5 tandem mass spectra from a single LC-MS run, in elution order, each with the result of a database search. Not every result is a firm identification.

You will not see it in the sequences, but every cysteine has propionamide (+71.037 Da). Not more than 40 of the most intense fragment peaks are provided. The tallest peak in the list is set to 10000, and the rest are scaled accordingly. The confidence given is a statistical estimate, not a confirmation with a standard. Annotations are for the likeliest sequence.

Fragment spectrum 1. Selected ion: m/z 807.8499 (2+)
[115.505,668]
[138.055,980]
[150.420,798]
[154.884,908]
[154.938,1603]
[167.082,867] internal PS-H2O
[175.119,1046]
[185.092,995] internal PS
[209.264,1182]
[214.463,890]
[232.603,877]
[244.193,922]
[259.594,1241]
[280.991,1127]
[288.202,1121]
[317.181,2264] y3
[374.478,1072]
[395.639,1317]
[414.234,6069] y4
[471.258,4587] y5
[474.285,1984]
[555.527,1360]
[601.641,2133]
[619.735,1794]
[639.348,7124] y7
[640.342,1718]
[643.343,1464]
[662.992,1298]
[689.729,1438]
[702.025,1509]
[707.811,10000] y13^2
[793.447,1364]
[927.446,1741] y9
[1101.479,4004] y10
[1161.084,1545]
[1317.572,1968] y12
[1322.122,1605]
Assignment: EAPSECNCPAGPP[Oxidation]GK
Assignment confidence: leaning, 75%
Runners-up: -

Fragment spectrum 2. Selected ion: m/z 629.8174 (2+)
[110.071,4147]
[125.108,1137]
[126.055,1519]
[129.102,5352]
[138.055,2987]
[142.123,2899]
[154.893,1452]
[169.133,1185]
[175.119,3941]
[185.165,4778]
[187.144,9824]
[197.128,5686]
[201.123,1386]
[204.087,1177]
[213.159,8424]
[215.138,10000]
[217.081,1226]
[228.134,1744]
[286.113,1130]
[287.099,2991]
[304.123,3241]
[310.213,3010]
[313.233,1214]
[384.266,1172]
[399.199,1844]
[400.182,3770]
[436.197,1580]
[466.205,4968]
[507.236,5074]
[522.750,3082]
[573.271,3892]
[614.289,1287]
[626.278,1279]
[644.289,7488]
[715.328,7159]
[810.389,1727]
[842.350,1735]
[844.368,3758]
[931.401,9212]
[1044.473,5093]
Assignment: not identified

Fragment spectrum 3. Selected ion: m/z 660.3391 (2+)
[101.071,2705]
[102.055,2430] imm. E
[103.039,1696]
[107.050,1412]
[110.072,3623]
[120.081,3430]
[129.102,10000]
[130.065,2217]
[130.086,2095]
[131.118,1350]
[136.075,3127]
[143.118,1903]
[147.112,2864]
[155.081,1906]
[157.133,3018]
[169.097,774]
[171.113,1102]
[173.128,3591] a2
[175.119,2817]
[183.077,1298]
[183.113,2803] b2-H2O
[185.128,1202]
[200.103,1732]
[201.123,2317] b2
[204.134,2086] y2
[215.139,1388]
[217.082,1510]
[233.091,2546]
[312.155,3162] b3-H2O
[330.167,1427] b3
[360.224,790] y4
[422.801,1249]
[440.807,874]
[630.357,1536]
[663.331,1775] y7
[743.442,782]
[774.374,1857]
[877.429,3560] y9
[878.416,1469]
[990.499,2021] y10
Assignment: LSEIDVSSEGVKG
Assignment confidence: confident, 99%
Runners-up: -
Monoisotopic mass: 1318.6616 Da
Precursor error: +1.5 ppm
Bonds covered: 6 of 12
Peptide ends: one end was not made by the enzyme

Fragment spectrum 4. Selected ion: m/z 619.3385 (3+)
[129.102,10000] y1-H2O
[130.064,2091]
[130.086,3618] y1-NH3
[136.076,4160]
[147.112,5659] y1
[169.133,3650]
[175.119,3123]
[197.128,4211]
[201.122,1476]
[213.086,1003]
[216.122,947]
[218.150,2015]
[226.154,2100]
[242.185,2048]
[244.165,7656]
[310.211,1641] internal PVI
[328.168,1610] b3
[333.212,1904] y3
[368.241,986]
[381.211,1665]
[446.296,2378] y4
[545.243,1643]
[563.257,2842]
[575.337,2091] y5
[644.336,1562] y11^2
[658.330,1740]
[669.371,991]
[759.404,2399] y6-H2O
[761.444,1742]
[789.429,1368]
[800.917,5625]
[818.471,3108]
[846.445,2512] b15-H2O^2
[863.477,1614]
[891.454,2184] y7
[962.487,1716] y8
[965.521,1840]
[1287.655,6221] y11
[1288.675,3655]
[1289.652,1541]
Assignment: MPVIKPDIANW[Oxidation]ELSVK
Assignment confidence: leaning, 75%
Runners-up: -

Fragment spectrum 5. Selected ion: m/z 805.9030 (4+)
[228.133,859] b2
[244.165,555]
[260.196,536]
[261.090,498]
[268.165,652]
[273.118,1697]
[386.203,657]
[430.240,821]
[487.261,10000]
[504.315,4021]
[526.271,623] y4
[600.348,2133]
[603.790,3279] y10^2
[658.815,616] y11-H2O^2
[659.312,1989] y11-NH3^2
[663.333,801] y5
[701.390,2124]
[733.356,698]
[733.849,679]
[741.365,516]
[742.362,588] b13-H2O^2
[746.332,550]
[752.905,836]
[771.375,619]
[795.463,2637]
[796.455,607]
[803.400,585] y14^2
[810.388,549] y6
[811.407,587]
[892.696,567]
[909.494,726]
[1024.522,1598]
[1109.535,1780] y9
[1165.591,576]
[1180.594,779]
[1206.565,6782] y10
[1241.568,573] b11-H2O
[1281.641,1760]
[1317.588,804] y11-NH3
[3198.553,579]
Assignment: QVMEEKLNATN[Deamidated]IELATVQPGQNFHMFTK selected as M+1
Assignment confidence: doubtful, 35%
Runners-up: QVMEEKLN[Deamidated]ATNIELATVQPGQNFHMFTK selected as M+1 [doubtful, 30%]; QVMEEKLNATNIELATVQPGQNFHMFTK selected as M+2 [doubtful, 20%]; Q[Deamidated]VMEEKLNATNIELATVQPGQNFHMFTK selected as M+1 [doubtful, 5%]
Either deamidation, or the instrument picked a heavier isotope.

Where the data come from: Sample species: Homo sapiens. Sample conditions: material: brain tissue, Brodmann area 39; extract: sarkosyl-insoluble fraction; clinical group: corticobasal degeneration. Proteolysis was carried out with trypsin. Acquired on Q Exactive HF with HCD.